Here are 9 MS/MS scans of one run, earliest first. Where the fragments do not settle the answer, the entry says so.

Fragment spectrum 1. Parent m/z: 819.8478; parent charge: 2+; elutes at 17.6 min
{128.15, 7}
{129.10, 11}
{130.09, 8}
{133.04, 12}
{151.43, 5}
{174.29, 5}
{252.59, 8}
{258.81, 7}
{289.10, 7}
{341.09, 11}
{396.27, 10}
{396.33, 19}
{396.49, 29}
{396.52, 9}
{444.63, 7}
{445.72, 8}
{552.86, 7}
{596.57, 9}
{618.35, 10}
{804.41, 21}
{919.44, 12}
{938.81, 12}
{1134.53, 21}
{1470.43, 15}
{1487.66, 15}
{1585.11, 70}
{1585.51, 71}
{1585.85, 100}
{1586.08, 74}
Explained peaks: 618.35 = y5, 804.41 = y7 +GE, 919.44 = y8 +D, 1134.53 = y10 +TN, 129.10 = y1-H2O, 130.09 = y1-NH3, 133.04 = C(cam) immonium
ID: ESC[+57.0215]QTNDGEDDLKK
ID confidence: fairly confident, 90%

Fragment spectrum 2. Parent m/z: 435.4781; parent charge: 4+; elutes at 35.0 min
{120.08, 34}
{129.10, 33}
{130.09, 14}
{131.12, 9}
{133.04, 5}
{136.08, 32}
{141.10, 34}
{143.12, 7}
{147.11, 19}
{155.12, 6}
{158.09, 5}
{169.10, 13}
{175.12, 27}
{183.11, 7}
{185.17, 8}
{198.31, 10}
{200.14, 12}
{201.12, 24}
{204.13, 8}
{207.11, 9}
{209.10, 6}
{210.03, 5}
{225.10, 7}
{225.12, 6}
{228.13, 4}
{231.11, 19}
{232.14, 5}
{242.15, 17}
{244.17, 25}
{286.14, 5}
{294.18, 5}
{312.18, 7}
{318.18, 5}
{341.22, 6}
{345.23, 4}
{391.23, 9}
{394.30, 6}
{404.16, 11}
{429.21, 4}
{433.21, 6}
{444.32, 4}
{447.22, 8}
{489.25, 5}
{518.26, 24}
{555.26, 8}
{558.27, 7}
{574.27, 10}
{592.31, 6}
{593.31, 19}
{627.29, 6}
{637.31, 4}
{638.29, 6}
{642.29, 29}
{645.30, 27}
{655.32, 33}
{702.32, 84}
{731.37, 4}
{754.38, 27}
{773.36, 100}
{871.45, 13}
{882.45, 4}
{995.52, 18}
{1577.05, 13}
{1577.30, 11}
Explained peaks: 147.11 = y1 +K, 204.13 = y2 +G, 318.18 = y3 +N, 447.22 = y4 +E, 518.26 = y5 +A, 655.32 = y6 +H, 754.38 = y7 +V, 882.45 = y8 +Q, 995.52 = y9 +L, 404.16 = b3 +C[+57.0215]KD, 574.27 = b5 +LG, 645.30 = b6 +A, 129.10 = y1-H2O, 130.09 = y1-NH3, 429.21 = y4-H2O, 638.29 = y6-NH3, 433.21 = y8-NH3++, 627.29 = b6-H2O, 133.04 = a1, 228.13 = int. GAV, 242.15 = int. LGA, 286.14 = int. DLG, 341.22 = int. VLQ
ID: C[+57.0215]KDLGAVLQVHAENGK
ID confidence: confident, 99%

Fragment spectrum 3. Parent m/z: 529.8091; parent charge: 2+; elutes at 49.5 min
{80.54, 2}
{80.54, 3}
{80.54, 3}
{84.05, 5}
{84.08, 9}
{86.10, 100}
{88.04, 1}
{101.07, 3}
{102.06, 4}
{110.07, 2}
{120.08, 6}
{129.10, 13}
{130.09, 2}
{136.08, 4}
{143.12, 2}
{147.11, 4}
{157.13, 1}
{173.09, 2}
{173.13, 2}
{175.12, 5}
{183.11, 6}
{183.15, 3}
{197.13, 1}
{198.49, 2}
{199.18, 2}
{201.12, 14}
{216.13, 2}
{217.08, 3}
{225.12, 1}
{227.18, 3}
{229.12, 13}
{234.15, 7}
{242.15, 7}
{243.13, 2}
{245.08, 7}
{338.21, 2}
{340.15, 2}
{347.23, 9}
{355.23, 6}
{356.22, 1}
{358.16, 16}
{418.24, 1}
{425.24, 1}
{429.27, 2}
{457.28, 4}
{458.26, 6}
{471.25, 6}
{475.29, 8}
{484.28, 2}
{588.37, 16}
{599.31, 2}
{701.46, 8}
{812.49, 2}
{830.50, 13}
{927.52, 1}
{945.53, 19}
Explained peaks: 147.11 = y1 +K, 234.15 = y2 +S, 347.23 = y3 +L, 475.29 = y4 +Q, 588.37 = y5 +L, 701.46 = y6 +L, 830.50 = y7 +E, 945.53 = y8 +D, 229.12 = b2 +ID, 358.16 = b3 +E, 471.25 = b4 +L, 129.10 = y1-H2O, 130.09 = y1-NH3, 216.13 = y2-H2O, 457.28 = y4-H2O, 458.26 = y4-NH3, 812.49 = y7-H2O, 927.52 = y8-H2O, 340.15 = b3-H2O, 201.12 = a2, 199.18 = int. LL-CO, 217.08 = int. DE-CO, 225.12 = int. EL-H2O, 227.18 = int. LL, 242.15 = int. LQ, 243.13 = int. EL, 245.08 = int. DE, 338.21 = int. ELL-H2O, 355.23 = int. LLQ, 356.22 = int. ELL, 484.28 = int. ELLQ, 84.05 = E-H2O immonium, 84.08 = K-NH3 immonium, 86.10 = L/I immonium, 88.04 = D immonium, 101.07 = Q immonium, 102.06 = E immonium
ID: IDELLQLSK
ID confidence: confident, 99%

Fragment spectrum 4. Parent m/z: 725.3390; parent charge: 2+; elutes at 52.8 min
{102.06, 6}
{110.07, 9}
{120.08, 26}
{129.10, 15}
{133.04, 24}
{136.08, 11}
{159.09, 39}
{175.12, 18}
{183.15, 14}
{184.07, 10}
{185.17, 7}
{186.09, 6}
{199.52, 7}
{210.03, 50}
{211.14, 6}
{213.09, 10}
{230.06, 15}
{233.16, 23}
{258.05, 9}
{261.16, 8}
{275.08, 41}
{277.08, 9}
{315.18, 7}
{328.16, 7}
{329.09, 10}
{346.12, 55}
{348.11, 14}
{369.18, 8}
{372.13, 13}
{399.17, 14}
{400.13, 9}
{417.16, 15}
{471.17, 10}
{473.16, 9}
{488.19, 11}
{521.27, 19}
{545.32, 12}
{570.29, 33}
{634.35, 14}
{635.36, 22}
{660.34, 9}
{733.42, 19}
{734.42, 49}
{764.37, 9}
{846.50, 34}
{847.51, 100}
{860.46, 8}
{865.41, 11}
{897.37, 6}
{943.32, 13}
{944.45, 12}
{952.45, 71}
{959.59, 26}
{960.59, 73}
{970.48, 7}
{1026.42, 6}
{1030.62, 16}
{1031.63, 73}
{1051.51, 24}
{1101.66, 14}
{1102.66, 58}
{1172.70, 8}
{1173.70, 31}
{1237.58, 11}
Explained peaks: 175.12 = y1 +R, 764.37 = y6, 865.41 = y7 +T, 952.45 = y8 +S, 1051.51 = y9 +V, 1237.58 = y10 +W, 213.09 = b2 +DP, 399.17 = b3 +W, 159.09 = W immonium
ID: DPWVSTWQTSSR
ID confidence: confident, 99%
Further peaks fit a co-eluting peptide: C[+57.0215]NAAAIIVITTSGR [z=2] - 275.08 = b2, 346.12 = b3, 417.16 = b4, 488.19 = b5, 521.27 = y5, 634.35 = y6, 733.42 = y7, 846.50 = y8, 959.59 = y9, 1030.62 = y10, 1101.66 = y11, 1172.70 = y12

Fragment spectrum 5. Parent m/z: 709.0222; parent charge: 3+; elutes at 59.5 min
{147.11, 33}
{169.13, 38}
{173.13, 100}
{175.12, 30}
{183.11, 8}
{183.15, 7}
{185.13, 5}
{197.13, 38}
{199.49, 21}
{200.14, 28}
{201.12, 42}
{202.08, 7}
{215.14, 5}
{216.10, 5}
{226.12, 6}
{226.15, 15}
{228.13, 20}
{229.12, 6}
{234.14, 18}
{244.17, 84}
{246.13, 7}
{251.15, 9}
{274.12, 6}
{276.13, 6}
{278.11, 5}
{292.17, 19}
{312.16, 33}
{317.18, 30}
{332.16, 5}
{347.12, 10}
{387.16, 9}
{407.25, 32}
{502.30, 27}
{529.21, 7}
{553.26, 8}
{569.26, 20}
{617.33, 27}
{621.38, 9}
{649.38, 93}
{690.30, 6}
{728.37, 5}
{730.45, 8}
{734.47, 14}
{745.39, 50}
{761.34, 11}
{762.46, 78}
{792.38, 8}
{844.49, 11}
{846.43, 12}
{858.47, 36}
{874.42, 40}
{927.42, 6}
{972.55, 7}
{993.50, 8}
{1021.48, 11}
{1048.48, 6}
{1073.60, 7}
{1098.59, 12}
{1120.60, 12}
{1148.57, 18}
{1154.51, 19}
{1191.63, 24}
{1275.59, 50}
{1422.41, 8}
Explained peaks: 175.12 = y1 +R, 502.30 = y4 +EVV, 617.33 = y5 +D, 745.39 = y6 +Q, 858.47 = y7 +L, 202.08 = b2 +SN, 387.16 = b4 +NA, 1154.51 = b10, 1021.48 = b9-H2O
ID: SNNAKFETFDILQDEVVR
ID confidence: fairly confident, 90%

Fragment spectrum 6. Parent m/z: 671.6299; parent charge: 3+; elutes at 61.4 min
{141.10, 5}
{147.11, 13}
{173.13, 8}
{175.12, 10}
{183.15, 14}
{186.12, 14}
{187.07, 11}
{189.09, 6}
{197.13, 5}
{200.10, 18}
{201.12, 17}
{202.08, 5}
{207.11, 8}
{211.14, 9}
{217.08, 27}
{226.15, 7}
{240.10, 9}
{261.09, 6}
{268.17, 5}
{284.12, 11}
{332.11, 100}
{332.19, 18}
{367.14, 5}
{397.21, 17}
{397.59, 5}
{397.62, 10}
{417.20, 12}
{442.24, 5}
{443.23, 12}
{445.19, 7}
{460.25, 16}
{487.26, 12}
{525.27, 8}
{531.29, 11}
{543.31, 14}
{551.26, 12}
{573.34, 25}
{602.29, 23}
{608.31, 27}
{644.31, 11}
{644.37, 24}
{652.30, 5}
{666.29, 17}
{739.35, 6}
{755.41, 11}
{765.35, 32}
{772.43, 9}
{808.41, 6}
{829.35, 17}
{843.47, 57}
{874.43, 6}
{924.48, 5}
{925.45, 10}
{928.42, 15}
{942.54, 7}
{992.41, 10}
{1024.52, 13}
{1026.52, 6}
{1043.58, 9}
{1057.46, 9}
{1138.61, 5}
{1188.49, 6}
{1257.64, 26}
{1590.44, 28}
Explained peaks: 175.12 = y1 +R, 551.26 = y4 +TM[+15.9949]Q, 666.29 = y5 +D, 829.35 = y6 +Y, 992.41 = y7 +Y, 487.26 = y4-CH4SO, 602.29 = y5-CH4SO, 765.35 = y6-CH4SO, 928.42 = y7-CH4SO, 1057.46 = y8-CH4SO, 1188.49 = y9-CH4SO, 644.31 = b6-H2O
ID: QIGESFVMEYYDTM[+15.9949]QR
ID confidence: fairly confident, 90%
Further peaks fit a co-eluting peptide: TDDIPLGEQTVAQAIQNAK [z=3] - 147.11 = y1, 217.08 = b2, 332.11 = b3, 332.19 = y3, 445.19 = b4, 460.25 = y4, 573.34 = y5, 644.37 = y6, 772.43 = y7, 843.47 = y8, 942.54 = y9

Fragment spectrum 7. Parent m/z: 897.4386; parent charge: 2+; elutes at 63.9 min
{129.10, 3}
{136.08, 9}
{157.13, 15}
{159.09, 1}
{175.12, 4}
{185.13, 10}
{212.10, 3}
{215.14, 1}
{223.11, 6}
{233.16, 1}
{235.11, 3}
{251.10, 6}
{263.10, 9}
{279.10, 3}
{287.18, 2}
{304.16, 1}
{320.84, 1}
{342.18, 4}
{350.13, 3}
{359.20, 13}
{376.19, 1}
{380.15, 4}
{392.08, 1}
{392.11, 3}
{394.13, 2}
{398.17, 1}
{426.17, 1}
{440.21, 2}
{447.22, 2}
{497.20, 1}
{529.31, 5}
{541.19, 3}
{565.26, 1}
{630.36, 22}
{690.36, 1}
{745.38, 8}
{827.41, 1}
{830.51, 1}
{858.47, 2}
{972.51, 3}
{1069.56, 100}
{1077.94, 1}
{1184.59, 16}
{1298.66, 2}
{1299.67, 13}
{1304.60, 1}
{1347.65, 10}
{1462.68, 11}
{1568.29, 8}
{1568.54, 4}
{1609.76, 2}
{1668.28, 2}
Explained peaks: 175.12 = y1 +R, 359.20 = y3 +PS, 529.31 = y5 +GL, 630.36 = y6 +T, 745.38 = y7 +D, 858.47 = y8 +L, 972.51 = y9 +N, 1069.56 = y10 +P, 1184.59 = y11 +D, 1347.65 = y12 +Y, 1462.68 = y13 +D, 1609.76 = y14 +F, 185.13 = b2 +AL, 447.22 = b4 +FD, 342.18 = y3-NH3, 157.13 = a2, 212.10 = int. PN, 235.11 = int. FD-CO, 251.10 = int. DY-CO, 263.10 = int. FD, 279.10 = int. DY, 376.19 = int. LFD, 394.13 = int. DYD, 426.17 = int. FDY, 440.21 = int. DPNL, 541.19 = int. FDYD, 136.08 = Y immonium
ID: ALFDYDPNLDTGLPSR
ID confidence: confident, 99%

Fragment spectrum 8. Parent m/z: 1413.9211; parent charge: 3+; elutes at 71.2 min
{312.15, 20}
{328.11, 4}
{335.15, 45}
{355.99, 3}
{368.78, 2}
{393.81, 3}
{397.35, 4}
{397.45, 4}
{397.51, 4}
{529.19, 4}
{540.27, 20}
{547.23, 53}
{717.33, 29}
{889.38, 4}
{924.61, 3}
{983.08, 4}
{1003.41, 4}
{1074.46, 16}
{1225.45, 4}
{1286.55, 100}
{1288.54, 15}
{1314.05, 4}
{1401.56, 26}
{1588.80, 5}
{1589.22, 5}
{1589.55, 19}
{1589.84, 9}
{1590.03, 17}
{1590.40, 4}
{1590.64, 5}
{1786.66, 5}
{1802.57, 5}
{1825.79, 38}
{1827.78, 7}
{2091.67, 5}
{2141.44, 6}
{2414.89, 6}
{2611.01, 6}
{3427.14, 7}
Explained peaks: 335.15 = y2 +C[+57.0215]R, 547.23 = y4 +PD, 717.33 = y6 +GI, 889.38 = y8 +GD, 1003.41 = y9 +N, 1074.46 = y10 +A, 1286.55 = y12 +PD, 1401.56 = y13 +D, 1825.79 = y17, 328.11 = b3-NH3, 529.19 = b5-H2O, 540.27 = int. PDVLD
ID: TQDSDMDGLLNHVDEDDDNDGIPDVLDPDANGDGIPDC[+57.0215]R
ID confidence: tentative, 60%

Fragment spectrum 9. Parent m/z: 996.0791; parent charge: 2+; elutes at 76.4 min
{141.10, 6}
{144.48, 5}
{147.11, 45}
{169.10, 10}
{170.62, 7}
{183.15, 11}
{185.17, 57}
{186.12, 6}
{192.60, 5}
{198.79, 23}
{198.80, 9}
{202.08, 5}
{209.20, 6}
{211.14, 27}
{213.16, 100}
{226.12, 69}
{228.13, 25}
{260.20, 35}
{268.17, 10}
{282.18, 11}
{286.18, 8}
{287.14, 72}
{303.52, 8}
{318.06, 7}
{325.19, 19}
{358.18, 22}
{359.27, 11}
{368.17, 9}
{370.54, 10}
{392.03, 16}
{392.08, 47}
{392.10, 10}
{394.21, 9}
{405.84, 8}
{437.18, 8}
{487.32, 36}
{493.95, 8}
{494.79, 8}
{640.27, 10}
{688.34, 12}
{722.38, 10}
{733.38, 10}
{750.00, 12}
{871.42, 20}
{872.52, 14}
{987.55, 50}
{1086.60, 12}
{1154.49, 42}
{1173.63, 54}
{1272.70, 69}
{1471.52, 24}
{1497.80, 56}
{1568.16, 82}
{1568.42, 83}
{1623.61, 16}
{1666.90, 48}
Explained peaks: 147.11 = y1 +K, 260.20 = y2 +I, 487.32 = y4 +NL, 1086.60 = y9, 1173.63 = y10 +S, 1272.70 = y11 +V, 1497.80 = y13 +PQ, 213.16 = b2 +LV, 185.17 = a2, 282.18 = int. LPA, 325.19 = int. PQV, 394.21 = int. PAPQ
ID: LVLPAPQVSDLELENLIK
ID confidence: fairly confident, 90%

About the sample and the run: Sample organism: Schistosoma mansoni. Protein digestion was performed with trypsin.